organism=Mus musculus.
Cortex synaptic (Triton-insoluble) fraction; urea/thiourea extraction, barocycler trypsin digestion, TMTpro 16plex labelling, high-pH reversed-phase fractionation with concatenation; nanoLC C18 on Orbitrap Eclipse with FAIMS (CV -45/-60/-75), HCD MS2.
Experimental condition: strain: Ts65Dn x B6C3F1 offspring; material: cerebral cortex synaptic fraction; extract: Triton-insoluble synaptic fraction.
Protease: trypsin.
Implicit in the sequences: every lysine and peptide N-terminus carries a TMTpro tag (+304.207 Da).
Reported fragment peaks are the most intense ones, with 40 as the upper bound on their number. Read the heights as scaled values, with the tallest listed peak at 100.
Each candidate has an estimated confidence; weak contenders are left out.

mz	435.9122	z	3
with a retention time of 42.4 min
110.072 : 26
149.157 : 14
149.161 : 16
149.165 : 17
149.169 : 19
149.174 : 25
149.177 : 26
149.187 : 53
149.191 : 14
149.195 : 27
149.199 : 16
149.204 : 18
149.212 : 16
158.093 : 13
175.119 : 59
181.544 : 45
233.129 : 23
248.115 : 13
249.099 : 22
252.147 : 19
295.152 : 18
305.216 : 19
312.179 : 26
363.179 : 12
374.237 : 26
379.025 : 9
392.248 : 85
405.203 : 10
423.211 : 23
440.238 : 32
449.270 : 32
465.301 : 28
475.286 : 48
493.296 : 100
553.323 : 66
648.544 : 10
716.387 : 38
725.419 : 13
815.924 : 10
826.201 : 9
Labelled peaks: y1 (175.119); y2 (312.179); y3 (440.238); y4 (553.323); y5 (716.387); b1 (392.248); b2 (493.296); y1-NH3 (158.093); y2-NH3 (295.152); y3-NH3 (423.211); b2-H2O (475.286); a2 (465.301); imm H (110.072); tag ion (305.216)
Peptide: STPYLQHR
ID confidence: 99%
Mass error: -1.1 ppm | Bond coverage: 7 of 7 | Protein: NCK-interacting protein with SH3 domain (Nckipsd, Q9ESJ4) | Protein's organism: Mus musculus | Neutral mass: 1304.715 Da